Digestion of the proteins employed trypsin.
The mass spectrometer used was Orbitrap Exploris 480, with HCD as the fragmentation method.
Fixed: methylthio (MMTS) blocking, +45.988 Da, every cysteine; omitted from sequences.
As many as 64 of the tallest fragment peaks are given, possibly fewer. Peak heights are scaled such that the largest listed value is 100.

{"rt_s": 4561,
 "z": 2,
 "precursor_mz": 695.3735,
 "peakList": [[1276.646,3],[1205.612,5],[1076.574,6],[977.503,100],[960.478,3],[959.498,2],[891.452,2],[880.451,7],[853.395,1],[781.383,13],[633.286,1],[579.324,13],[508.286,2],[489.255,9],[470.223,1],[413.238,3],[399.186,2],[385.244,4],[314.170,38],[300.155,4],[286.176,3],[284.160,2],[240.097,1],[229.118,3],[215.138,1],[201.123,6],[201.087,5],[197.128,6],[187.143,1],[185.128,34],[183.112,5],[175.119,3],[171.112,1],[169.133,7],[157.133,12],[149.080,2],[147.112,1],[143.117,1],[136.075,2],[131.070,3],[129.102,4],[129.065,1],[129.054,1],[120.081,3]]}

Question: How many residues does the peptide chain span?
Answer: It contains 13 residues.

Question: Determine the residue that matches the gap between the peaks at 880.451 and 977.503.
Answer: The gap comes to 97.052. The residue that fits is proline (P), residue mass 97.053.

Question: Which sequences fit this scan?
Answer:
* IAQ(deam)VPVSDAYLGR, 99%

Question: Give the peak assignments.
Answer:
imm(Y)	136.075
int LG-CO	143.117
a2	157.133
int VP-CO	169.133
int LG	171.112
y1	175.119
b2	185.128
int VP	197.128
int AQ(deam)	201.087
int Q(deam)V-CO	201.123
int Q(deam)V	229.118
int PVS	284.160
a3	286.176
int AQ(deam)V	300.155
b3	314.170
a4	385.244
int PVSD	399.186
b4	413.238
int PVSDA	470.223
y9 2+	489.255
y4	508.286
y5	579.324
int PVSDAY	633.286
y7	781.383
y8	880.451
y9-H2O	959.498
y9-NH3	960.478
y9	977.503
y10	1076.574
y11	1205.612
y12	1276.646

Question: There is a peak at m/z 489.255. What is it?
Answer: m/z 489.255 is labelled y9 2+, which refers to the last 9 residues (PVSDAYLGR), charge 2+.

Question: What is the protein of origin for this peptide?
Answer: ATP synthase subunit alpha, chloroplastic (atpA, A0A2Z6DT34), residues 95 to 107.

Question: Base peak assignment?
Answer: m/z 977.503 is y9: the last 9 residues (PVSDAYLGR), charge 1+.